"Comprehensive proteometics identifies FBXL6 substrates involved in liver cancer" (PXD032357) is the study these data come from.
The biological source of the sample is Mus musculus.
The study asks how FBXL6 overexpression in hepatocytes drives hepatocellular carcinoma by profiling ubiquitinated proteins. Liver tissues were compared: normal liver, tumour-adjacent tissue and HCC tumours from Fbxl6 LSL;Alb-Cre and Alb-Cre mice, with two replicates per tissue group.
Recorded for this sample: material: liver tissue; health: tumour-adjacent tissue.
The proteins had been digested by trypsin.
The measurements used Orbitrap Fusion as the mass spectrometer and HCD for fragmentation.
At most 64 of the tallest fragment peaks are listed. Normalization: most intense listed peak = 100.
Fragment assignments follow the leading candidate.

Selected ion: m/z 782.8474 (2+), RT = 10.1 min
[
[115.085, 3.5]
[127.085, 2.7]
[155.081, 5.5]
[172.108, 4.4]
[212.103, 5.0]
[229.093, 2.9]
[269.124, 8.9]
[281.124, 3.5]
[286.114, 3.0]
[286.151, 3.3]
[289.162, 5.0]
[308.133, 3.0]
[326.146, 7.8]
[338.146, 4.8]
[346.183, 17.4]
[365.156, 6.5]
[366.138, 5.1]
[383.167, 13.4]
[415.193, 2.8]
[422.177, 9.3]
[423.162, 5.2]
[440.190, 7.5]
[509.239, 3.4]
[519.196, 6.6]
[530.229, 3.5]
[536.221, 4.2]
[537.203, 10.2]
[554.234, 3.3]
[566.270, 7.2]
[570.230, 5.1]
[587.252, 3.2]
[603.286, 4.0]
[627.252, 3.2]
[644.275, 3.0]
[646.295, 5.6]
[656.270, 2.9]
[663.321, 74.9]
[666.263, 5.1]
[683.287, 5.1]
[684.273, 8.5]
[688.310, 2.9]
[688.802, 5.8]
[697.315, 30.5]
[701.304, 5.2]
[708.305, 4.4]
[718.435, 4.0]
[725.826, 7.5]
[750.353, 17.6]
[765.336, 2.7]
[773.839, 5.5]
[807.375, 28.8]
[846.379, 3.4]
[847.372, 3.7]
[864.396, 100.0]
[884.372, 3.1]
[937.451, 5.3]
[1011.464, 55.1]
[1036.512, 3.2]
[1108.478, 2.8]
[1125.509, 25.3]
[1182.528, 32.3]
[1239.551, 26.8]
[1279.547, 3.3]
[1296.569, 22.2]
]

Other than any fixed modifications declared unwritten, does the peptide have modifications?
No, nothing to report.

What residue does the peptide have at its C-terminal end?
The residue is arginine (R).

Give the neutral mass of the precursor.
1563.680 Da, from (m/z − 1.00728) × 2.

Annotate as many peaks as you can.
289.16  y3
346.18  y4
566.27  y6
663.32  y7
750.35  y8
807.38  y9
864.40  y10
1011.46  y11
1125.51  y12
1182.53  y13
1239.55  y14
1296.57  y15
697.32  y16++
725.83  y17++
269.12  b4
326.15  b5
383.17  b6
440.19  b7
554.23  b8
701.30  b9
646.30  y7-NH3
846.38  y10-H2O
847.37  y10-NH3
1108.48  y12-NH3
1279.55  y15-NH3
688.31  y16-H2O++
688.80  y16-NH3++
308.13  b5-H2O
365.16  b6-H2O
422.18  b7-H2O
536.22  b8-H2O
537.20  b8-NH3
683.29  b9-H2O
684.27  b9-NH3
884.37  b12-H2O
773.84  precursor-H2O++
127.09  int. GP-CO
155.08  int. GP
212.10  int. GGP
229.09  int. GGN
286.11  int. GGGN

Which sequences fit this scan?
GGGPGGGNFGGSPGYGGGR [0.99]

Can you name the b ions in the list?
b4, b5, b6, b7, b8 and b9.